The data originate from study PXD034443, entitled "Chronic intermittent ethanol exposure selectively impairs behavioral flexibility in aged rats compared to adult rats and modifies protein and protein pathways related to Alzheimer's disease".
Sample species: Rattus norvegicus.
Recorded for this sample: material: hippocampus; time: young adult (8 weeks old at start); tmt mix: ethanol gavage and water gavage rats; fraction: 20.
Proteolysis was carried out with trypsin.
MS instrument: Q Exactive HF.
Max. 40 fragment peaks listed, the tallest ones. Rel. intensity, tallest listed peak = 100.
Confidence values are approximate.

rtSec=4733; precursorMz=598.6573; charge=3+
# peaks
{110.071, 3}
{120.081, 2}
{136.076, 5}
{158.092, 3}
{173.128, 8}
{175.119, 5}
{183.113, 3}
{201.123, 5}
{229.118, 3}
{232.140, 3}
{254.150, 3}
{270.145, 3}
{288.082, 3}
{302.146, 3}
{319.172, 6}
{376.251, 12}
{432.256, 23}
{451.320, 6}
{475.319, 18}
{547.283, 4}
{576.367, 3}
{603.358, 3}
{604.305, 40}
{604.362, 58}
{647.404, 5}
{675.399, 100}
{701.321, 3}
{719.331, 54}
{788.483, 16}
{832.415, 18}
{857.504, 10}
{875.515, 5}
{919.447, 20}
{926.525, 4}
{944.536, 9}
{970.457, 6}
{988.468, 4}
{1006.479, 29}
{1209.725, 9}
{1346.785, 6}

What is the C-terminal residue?
Residue: arginine (R).

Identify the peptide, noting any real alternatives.
[TMTpro]-AVEALSSLDGDLSGR, probability 0.99

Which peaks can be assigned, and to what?
158.092 y1-NH3, 173.128 int(LS-CO), 175.119 y1, 183.113 int(LS-H2O), 201.123 int(LS), 229.118 int(VE), 232.140 y2, 288.082 int(DGD), 302.146 y3-NH3, 319.172 y3, 376.251 b1, 432.256 y4, 475.319 b2, 547.283 y5, 576.367 a3, 604.305 y6, 604.362 b3, 647.404 a4, 675.399 b4, 701.321 y7-H2O, 719.331 y7, 788.483 b5, 832.415 y8, 857.504 b6-H2O, 875.515 b6, 919.447 y9, 944.536 b7-H2O, 988.468 y10-H2O, 1006.479 y10

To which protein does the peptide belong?
Creatine kinase B-type (Ckb, P07335), residues 158 to 172.

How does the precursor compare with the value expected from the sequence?
That is an error of +0.5 ppm, since the calculated m/z is 598.6570.

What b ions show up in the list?
b1, b2, b3, b4, b5 and b6.